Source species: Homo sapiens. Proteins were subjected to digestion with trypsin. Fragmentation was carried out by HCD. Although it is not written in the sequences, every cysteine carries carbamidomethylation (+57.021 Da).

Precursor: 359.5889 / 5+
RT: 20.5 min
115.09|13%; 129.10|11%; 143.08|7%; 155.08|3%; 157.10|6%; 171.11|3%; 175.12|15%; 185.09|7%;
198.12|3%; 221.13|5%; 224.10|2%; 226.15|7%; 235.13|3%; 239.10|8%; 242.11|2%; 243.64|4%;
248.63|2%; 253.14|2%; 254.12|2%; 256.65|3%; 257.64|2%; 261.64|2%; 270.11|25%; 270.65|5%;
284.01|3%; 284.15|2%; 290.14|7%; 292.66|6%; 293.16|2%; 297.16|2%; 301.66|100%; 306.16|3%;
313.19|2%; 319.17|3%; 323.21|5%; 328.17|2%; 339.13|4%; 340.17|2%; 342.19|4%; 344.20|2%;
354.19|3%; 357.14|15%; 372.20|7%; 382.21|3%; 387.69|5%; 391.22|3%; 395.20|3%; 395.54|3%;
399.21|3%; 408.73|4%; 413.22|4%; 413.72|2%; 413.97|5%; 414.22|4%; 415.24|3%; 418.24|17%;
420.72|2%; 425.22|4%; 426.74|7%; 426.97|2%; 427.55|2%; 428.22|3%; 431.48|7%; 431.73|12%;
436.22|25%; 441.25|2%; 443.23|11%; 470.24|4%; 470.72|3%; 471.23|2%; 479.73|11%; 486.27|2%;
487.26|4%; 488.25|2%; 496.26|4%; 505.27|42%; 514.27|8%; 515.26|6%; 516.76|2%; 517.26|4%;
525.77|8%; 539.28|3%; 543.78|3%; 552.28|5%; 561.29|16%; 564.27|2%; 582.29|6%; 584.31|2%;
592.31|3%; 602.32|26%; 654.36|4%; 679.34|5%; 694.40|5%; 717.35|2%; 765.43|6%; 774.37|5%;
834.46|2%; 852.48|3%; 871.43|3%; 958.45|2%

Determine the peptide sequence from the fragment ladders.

The uncharged mass of the precursor at m/z 359.5889 (5+) is 1792.908 Da.

For the y series, read from the C-terminus and start from water plus a proton (19.018):
y1 175.12: +156.10 = R
y2 290.14: +115.02 = D
y3 418.24: +128.10 = K
y4 505.27: +87.03 = S
y5 602.32: +97.05 = P
y6 717.35: +115.03 = D
y7 774.37: +57.02 = G
y8 871.43: +97.06 = P
y9 958.45: +87.02 = S
Whole peptide (MH+) minus the last y ion: 835.47 = unidentified residues

b-ion ladder, read starting at the N-terminus, from a single proton (1.007):
b2 143.08: +142.07 = a gap consistent with A + A
b4 413.22: +270.14 = a gap that may be N + R (this step gives no order)
b5 514.27: +101.05 = T

The complement of y 958.45 lies 322.20 from b 514.27: unidentified residues

Result: {142.07}{270.14}T{322.20}SPGDPSKDR, incomplete where a mass is shown.

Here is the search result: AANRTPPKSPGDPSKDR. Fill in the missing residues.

142.07 = AA (calculated 142.074)
270.14 = NR (calculated 270.144)
322.20 = PPK (calculated 322.200)
Total: 1792.918 Da calculated, 1792.908 Da from the precursor.

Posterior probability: 99%
Fragment ions: 175.12 y_1 | 290.14 y_2 | 418.24 y_3 | 505.27 y_4 | 253.14 y_4^2 | 602.32 y_5 | 301.66 y_5^2 | 717.35 y_6 | 774.37 y_7 | 387.69 y_7^2 | 871.43 y_8 | 436.22 y_8^2 | 958.45 y_9 | 479.73 y_9^2 | 543.78 y_10^2 | 592.31 y_11^2 | 395.20 y_11^3 | 427.55 y_12^3 | 143.08 b_2 | 413.22 b_4 | 514.27 b_5 | 257.64 b_5^2 | 306.16 b_6^2 | 487.26 y_4-H2O | 584.31 y_5-H2O | 292.66 y_5-H2O^2 | 470.72 y_9-H2O^2 | 496.26 b_5-H2O | 248.63 b_5-H2O^2 | 297.16 b_6-H2O^2 | 115.09 a_2 | 486.27 a_5 | 155.08 int. PG | 157.10 int. SP-CO | 185.09 int. SP | 224.10 int. SPG-H2O | 226.15 int. PK | 242.11 int. SPG | 270.11 int. PGD | 313.19 int. PKS | 323.21 int. PPK | 342.19 int. ANR | 354.19 int. NRT-H2O | 357.14 int. SPGD | 372.20 int. NRT | 443.23 int. ANRT | 582.29 int. PKSPGD | 395.54 y_11^3 M+1